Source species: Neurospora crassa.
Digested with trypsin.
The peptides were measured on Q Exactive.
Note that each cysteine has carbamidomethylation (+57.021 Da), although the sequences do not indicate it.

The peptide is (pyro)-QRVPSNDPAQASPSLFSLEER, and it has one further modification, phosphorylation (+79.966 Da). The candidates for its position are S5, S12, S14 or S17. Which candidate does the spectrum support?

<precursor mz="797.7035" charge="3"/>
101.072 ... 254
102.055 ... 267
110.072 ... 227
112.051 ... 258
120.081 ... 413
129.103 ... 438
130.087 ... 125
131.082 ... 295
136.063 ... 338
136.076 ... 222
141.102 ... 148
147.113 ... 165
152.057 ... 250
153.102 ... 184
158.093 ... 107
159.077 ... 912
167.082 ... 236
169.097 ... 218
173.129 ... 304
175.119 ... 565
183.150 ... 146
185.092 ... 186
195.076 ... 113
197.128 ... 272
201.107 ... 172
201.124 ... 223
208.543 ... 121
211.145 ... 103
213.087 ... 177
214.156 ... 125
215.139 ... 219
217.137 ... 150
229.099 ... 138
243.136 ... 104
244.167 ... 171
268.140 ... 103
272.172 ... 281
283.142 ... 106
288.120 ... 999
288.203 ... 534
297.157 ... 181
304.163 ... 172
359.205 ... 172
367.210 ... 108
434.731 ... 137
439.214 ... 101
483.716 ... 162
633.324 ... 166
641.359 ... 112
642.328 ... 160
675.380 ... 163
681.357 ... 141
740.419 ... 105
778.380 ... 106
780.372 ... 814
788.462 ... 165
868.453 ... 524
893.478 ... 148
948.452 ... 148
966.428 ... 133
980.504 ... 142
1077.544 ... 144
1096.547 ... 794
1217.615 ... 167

With the modification at S12, the peptide reads (pyro)-QRVPSNDPAQAS(ph)PSLFSLEER. Localization to S12 is in line with y8 at 980.504 and y9 at 1077.544; localization to S14 is not. A fit to y5 at 633.324, y7 at 893.478 and y9 at 1077.544 is obtained with S12 and not with S17. b8++ at 439.214, b7 at 780.372 and b9 at 948.452: consistent with S12, not with S5.

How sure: 99%
Peak identities: 101.072: imm. Q; 102.055: imm. E; 120.081: imm. F; 158.093: y1-NH3; 175.119: y1; 268.140: b2; 297.157: internal-PAQ; 304.163: y2; 367.210: b3; 439.214: b8++; 633.324: y5; 780.372: b7; 893.478: y7; 948.452: b9; 980.504: y8; 1077.544: y9; 1217.615: y11-H3PO4